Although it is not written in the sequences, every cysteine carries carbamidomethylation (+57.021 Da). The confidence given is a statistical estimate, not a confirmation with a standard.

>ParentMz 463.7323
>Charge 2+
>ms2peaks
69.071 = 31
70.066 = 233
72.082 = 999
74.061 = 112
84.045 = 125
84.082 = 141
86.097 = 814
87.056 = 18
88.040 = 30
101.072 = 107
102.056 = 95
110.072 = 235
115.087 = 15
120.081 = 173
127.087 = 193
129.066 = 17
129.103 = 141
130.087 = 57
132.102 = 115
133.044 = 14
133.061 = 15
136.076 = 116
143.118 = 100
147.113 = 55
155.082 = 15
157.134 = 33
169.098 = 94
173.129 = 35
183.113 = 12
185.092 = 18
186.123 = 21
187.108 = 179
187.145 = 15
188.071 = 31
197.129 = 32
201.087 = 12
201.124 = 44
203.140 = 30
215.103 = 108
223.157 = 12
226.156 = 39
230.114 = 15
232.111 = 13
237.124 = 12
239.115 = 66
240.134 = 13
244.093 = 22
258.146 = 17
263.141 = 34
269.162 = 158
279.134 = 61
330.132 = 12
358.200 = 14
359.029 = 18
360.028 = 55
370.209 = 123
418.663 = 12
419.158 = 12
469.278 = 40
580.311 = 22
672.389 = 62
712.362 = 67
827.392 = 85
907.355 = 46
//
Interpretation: VDDQVTHI - 99%
Modified residues: none | Calculated mass: 925.4505 Da | Matched intensity: 62% | Bonds covered: 7 of 7 | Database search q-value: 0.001 | Organism: Mus musculus | Cleavage: one end was not made by the enzyme
Matched peaks: 132.102 is y1 +I, 269.162 is y2 +H, 370.209 is y3 +T, 469.278 is y4 +V, 712.362 is y6 +DQ, 827.392 is y7 +D, 215.103 is b2 +VD, 330.132 is b3 +D, 580.311 is y5-NH3, 187.108 is a2, 173.129 is internal VT-CO, 183.113 is internal VT-H2O, 201.124 is internal VT, 239.115 is internal TH, 244.093 is internal DQ, 72.082 is Imm-V, 74.061 is Imm-T, 84.045 is Imm-Q-NH3, 86.097 is Imm-L/I, 88.040 is Imm-D, 101.072 is Imm-Q, 110.072 is Imm-H

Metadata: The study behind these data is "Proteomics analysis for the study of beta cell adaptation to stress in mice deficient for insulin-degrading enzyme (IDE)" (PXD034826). Source organism: Mus musculus. The sample: strain: NOD; material: pancreatic islets. Digestion protease: trypsin. Mass spectrometer: timsTOF. Processing: isotope clusters collapsed and converted to charge 1; other peaks left as measured.